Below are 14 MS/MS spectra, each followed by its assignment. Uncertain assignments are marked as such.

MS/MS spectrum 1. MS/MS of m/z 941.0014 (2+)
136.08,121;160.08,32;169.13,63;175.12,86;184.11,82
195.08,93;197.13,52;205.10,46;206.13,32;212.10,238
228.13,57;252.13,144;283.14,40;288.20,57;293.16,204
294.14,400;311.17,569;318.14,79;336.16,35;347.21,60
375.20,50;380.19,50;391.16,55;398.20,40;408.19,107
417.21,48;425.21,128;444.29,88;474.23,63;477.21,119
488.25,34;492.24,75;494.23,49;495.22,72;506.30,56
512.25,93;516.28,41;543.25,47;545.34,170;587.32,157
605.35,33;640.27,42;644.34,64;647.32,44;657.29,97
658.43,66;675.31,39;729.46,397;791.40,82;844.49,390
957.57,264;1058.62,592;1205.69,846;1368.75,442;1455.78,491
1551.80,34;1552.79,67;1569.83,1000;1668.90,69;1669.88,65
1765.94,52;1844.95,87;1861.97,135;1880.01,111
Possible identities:
1. NPVNSYFTIDAITGVIR picked at isotope +1: high, 99%
Observed mass: 1879.988 Da (M+1 peak); Order not fixed by the main ion series: G14-V15
Peaks accounted for: y14 1569.83, y11 1205.69, y10 1058.62, b3 311.17, y13 1455.78, y12 1368.75, b3-NH3 294.14, y7 729.46, y8 844.49, y9 957.57, b2 212.10, b3-H2O 293.16, y5 545.34, b4 425.21, Imm-Y 136.08, b4-NH3 408.19, b2-NH3 195.08, b5 512.25, y4 444.29, y1 175.12, a2 184.11, b5-NH3 495.22, y15 1668.90, y14-NH3 1552.79, y6 658.43, PV-CO internal 169.13, y2 288.20, y16 1765.94, PV internal 197.13, b5-H2O 494.23, a6 647.32, PVNS internal 398.20, b6 675.31, y14-H2O 1551.80

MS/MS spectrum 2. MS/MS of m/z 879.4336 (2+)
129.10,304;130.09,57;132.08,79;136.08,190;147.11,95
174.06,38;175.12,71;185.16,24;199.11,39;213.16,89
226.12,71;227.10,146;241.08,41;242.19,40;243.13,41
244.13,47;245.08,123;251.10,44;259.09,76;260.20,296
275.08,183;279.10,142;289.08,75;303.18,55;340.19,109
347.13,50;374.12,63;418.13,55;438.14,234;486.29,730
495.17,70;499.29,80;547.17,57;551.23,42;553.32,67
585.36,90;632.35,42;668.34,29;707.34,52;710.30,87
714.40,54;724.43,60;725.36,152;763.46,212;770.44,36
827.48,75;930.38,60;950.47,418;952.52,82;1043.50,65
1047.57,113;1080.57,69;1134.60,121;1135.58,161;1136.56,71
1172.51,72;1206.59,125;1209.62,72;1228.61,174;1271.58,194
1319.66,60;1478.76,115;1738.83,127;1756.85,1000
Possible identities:
1. YDTDKSGYIEVPELK picked at isotope +1: high, 99%
Observed mass: 1756.853 Da (M+1 peak); Order not fixed by the main ion series: Y1-D2, T3-D4, G7-Y8, P12-E13
Peaks accounted for: parent 1756.85, y4 486.29, y1-H2O 129.10, y2 260.20, b11 1271.58, Imm-Y 136.08, b2 279.10, y10 1134.60, y13 1478.76, y9 1047.57, PEL internal 340.19, y1 147.11, y5 585.36, b6 710.30, y7 827.48, b10 1172.51, b4 495.17, b8 930.38, y1-NH3 130.09, y6 714.40, a2 251.10, y2-H2O 242.19

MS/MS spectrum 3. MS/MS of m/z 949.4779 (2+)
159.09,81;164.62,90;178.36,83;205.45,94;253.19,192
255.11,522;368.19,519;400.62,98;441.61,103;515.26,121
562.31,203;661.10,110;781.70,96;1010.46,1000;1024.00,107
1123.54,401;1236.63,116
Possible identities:
1. [+43.0058]-GPGLFFILPC[+57.0215]IDSYQK: low, 40%
Observed mass: 1896.941 Da
Peaks accounted for: y8 1010.46, b3 255.11, b4 368.19, y9 1123.54, PGLFF internal 562.31, b5 515.26, y10 1236.63

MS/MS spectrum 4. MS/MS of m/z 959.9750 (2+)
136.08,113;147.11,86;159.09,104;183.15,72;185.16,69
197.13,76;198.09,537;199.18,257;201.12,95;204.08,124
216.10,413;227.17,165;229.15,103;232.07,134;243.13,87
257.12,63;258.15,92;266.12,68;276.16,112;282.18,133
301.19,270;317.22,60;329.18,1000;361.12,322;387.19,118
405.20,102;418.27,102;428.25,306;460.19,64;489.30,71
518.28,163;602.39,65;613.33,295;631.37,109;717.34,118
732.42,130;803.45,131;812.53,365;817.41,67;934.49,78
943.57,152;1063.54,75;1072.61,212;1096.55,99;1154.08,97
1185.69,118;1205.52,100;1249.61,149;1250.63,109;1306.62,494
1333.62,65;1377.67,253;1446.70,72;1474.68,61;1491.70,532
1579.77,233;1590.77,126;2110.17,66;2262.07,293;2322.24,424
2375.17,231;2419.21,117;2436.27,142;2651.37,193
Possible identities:
1. [+43.0058]-TALVNAGGEEMATLLEEK: fairly high, 90%
Observed mass: 1917.935 Da; Order not fixed by the main ion series: T1-A2, G8-E9
Peaks accounted for: b3 329.18, b2-H2O 198.09, y14 1491.70, y12 1306.62, b2 216.10, b4 428.25, b6 613.33, a3 301.19, LL-CO internal 199.18, y13 1377.67, LL internal 227.17, y4 518.28, y11 1249.61, y7 803.45, y6 732.42, y15 1590.77, y3-H2O 387.19, y2 276.16, y5 631.37, y3 405.20, y2-H2O 258.15, LE internal 243.13, y1 147.11, y8 934.49, y9 1063.54, y14-NH3 1474.68

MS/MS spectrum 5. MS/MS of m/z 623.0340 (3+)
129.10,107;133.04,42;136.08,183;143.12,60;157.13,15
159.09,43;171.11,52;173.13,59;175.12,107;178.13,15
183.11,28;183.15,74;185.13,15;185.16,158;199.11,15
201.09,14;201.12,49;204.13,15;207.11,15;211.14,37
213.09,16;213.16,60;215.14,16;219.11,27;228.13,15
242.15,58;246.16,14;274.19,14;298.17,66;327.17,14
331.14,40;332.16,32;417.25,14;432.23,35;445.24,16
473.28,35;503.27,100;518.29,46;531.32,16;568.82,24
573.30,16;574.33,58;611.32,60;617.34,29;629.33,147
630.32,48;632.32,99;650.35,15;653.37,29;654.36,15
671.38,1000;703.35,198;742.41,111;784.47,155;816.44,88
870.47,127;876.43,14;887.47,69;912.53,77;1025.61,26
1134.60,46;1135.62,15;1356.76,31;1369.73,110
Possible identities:
1. LVPISPSFLQLPTQAVR picked at isotope +1: high, 99%
Observed mass: 1866.080 Da (M+1 peak); Order not fixed by the main ion series: L1-V2, P3-S5, P6-F8, Q14-A15
Peaks accounted for: y6 671.38, a2 185.16, y7 784.47, PISPSF internal 629.33, y1 175.12, y8 912.53, PI-CO internal 183.15, PIS internal 298.17, b2 213.16, AV-CO internal 143.12, IS-CO internal 173.13, y5 574.33, LQ internal 242.15, AV internal 171.11, IS internal 201.12, PI internal 211.14, y4 473.28, PSF internal 332.16, y12 1356.76, y6-H2O 653.37, IS-H2O internal 183.11, y9 1025.61, PSFL internal 445.24, PSFLQ internal 573.30, PT internal 199.11, y6-NH3 654.36, y2 274.19, PTQ internal 327.17

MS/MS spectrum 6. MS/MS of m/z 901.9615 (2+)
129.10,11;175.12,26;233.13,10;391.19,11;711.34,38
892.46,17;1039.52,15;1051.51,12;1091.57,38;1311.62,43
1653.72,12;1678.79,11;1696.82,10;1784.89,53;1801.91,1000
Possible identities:
1. GPVREGDMLTLLESER picked at isotope +1: low, 60%
Observed mass: 1801.908 Da (M+1 peak)
Peaks accounted for: parent 1801.91, b7 711.34, y9 1091.57, y1 175.12, parent-H2O(2+) 892.46, y3 391.19

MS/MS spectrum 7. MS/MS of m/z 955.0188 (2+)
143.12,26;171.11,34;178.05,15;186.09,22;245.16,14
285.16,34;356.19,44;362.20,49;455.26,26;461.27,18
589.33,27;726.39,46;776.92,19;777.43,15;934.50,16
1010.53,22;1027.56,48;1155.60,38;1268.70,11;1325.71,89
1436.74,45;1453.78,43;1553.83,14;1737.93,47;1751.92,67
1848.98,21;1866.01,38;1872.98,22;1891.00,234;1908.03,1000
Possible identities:
1. AVGQVQGLQSTLHQVGGTK picked at isotope +1: high, 99%
Observed mass: 1908.023 Da (M+1 peak); Order not fixed by the main ion series: A1-V2, G3-Q4, S10-L12, G16-K19
Peaks accounted for: parent 1908.03, y13 1325.71, y4 362.20, y10 1027.56, y17 1737.93, y7 726.39, y14-NH3 1436.74, b4 356.19, y14 1453.78, y11 1155.60, VGQ internal 285.16, b2 171.11, y6 589.33, a2 143.12, b5 455.26, y10-NH3 1010.53, y15(2+) 776.92, y5 461.27, y12 1268.70

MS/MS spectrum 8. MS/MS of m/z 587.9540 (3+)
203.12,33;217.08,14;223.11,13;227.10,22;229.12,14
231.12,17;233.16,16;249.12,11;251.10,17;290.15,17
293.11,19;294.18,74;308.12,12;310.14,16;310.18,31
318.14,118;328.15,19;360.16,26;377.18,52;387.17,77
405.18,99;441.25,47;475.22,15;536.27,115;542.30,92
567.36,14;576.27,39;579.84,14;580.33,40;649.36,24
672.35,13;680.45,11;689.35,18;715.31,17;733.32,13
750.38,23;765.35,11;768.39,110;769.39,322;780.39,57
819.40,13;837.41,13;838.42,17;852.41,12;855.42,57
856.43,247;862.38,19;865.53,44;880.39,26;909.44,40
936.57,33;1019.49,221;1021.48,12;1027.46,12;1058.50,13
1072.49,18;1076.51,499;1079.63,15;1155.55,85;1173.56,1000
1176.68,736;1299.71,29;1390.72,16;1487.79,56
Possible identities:
1. LFEDAIYEMLPEYK picked at isotope +1: fairly high, 90%
Observed mass: 1760.840 Da (M+1 peak); Order not fixed by the main ion series: L1-A5, P11-E12, Y13-K14
Peaks accounted for: y4 536.27, y6 780.39, y7 909.44, b5 576.27, y2 310.18, y5 649.36, y8 1072.49, b6 689.35, a2 233.16, b7 852.41

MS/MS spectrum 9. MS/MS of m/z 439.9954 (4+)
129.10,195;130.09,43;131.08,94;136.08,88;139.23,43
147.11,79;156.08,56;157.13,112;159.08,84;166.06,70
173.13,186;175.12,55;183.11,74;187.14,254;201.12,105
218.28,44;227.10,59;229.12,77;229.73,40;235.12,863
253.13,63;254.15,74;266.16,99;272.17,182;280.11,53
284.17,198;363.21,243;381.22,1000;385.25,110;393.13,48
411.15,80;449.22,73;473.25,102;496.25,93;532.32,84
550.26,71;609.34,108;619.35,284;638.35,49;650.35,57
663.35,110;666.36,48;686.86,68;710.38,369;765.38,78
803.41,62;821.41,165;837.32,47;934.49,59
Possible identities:
1. LSAIPHVDTITIDPHK: high, 99%
Observed mass: 1755.952 Da; Peptide ends: one end was not made by the enzyme; Order not fixed by the main ion series: L1-S2, A3-I4, V7-T9
Peaks accounted for: y3 381.22, PH internal 235.12, y6 710.38, b6 619.35, y3-H2O 363.21, y2 284.17, y1-H2O 129.10, a2 173.13, PHVDTI internal 663.35, y5 609.34, b2 201.12, y2-H2O 266.16, SA-CO internal 131.08, y4 496.25, SA internal 159.08, y1 147.11, ID internal 229.12, b2-H2O 183.11, b3-H2O 254.15, PHVD internal 449.22, PHVDT internal 550.26, y12(2+) 686.86, b9 934.49, y11(2+) 638.35, y1-NH3 130.09

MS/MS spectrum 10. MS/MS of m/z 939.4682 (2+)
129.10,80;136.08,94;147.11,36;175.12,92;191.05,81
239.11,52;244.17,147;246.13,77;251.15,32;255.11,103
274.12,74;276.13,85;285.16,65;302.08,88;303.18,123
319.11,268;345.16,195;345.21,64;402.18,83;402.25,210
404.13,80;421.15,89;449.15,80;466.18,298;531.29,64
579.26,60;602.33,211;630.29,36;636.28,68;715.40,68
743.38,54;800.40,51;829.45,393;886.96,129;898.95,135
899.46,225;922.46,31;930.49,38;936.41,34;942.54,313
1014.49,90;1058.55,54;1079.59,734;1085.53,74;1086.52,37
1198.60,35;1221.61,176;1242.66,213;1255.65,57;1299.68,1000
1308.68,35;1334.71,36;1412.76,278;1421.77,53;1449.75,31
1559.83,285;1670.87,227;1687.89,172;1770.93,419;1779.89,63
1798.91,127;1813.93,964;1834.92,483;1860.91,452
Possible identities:
1. [+43.0058]-M[+15.9949]QFLGYHLNIAEVGAR: fairly high, 90%
Observed mass: 1876.922 Da; Order not fixed by the main ion series: G14-A15
Peaks accounted for: y12 1299.68, y10 1079.59, y8 829.45, y9 942.54, b3 466.18, y14 1559.83, y13 1412.76, b2 319.11, y15-NH3 1670.87, y11 1242.66, y6 602.33, y4 402.25, y15 1687.89, y3 303.18, b2-CH4SO 255.11, Imm-Y 136.08, y1 175.12, b2-NH3 302.08, QF internal 276.13, b3-CH4SO 402.18, b1 191.05, b3-NH3 449.15, y7 715.40, b5 636.28, y5 531.29, b4 579.26, b7 936.41, HL internal 251.15

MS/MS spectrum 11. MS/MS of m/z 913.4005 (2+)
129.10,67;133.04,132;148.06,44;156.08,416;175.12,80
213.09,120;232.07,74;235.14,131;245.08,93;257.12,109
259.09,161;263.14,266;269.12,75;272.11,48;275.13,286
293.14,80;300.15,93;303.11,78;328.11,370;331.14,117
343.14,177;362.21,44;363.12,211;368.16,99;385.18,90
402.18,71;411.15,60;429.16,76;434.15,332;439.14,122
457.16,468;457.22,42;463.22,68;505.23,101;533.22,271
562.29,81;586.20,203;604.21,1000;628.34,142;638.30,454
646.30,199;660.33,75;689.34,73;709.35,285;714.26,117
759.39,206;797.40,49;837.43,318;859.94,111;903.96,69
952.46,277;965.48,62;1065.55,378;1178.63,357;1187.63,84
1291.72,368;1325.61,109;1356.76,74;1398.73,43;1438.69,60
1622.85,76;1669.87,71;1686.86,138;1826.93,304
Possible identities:
1. VYVAEFQQQQPDDEE picked at isotope +1: high, 99%
Observed mass: 1824.786 Da (M+1 peak); Order not fixed by the main ion series: V1-Y2, A4-E5, P11-E14
Peaks accounted for: y5 604.21, PDDE internal 457.16, PDD internal 328.11, b6 709.35, b2 263.14, y5-H2O 586.20, y2-H2O 259.09, a2 235.14, y6-H2O 714.26, VAE internal 300.15, QQQ internal 385.18, b5 562.29, YVAE internal 463.22, b8 965.48, b3 362.21, y1 148.06

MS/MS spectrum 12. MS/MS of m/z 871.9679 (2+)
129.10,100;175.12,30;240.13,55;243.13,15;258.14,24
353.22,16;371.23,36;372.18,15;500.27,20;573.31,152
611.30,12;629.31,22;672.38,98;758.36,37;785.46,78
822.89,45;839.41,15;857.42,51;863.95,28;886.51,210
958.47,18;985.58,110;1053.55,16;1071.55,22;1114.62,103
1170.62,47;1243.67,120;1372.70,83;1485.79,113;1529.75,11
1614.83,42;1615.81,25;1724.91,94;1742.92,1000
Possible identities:
1. KELEEEVTLVGNNLR: high, 99%
Observed mass: 1741.921 Da; Peptide ends: one end was not made by the enzyme; Order not fixed by the main ion series: G11-L14
Peaks accounted for: parent 1742.92, y8 886.51, y5 573.31, y11 1243.67, y13 1485.79, y9 985.58, y10 1114.62, y6 672.38, y12 1372.70, y7 785.46, b2-H2O 240.13, b7 857.42, b10 1170.62, y14 1614.83, b6 758.36, b3 371.23, y1 175.12, b2 258.14, b5 629.31, b9 1071.55, b4 500.27, b8 958.47, b3-H2O 353.22, b9-H2O 1053.55, ELE internal 372.18, EL internal 243.13, b7-H2O 839.41, b5-H2O 611.30

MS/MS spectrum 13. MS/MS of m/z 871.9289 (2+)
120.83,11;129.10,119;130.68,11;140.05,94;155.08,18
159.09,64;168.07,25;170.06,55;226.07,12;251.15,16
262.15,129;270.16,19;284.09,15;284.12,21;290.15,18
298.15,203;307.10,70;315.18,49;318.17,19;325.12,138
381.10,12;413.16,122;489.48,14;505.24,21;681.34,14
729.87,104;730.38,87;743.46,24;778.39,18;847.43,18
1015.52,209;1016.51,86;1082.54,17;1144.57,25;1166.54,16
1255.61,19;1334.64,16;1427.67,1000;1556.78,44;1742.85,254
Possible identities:
1. WKPGEEPAGSVVQDSR picked at isotope +1: fairly high, 90%
Observed mass: 1741.843 Da (M+1 peak); Order not fixed by the main ion series: P3-E5, P7-A8, G9-V12, Q13-D14, S15-R16
Peaks accounted for: y14 1427.67, y10 1015.52, b2-NH3 298.15, y2 262.15, PGEE internal 413.16, Imm-W 159.09, b2 315.18, y11 1144.57, y4 505.24, PGE internal 284.12, PG internal 155.08, y15(2+) 778.39, y8 847.43

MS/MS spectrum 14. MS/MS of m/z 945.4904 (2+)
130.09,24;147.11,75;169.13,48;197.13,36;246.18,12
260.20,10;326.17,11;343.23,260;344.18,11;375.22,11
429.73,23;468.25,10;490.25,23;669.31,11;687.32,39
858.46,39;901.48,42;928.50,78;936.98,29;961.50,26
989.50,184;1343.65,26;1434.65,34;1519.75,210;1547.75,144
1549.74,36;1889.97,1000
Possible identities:
1. RFLGAAGNAMPTSC[+57.0215]IPVK: fairly high, 90%
Observed mass: 1888.966 Da; Peptide ends: one end was not made by the enzyme; Order not fixed by the main ion series: R1-A9, P11-C14
Peaks accounted for: parent 1889.97, y3 343.23, a15 1519.75, b10 989.50, b15 1547.75, y1 147.11, y8 901.48, b9 858.46, b14 1434.65, parent-NH3(2+) 936.98, a10 961.50, y1-NH3 130.09, b9(2+) 429.73, y2 246.18

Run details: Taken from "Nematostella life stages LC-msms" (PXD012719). Organism(s): Nematostella vectensis. Digestion protease: trypsin. MS used: Q Exactive. Processing: isotope clusters collapsed and converted to charge 1; other peaks left as measured.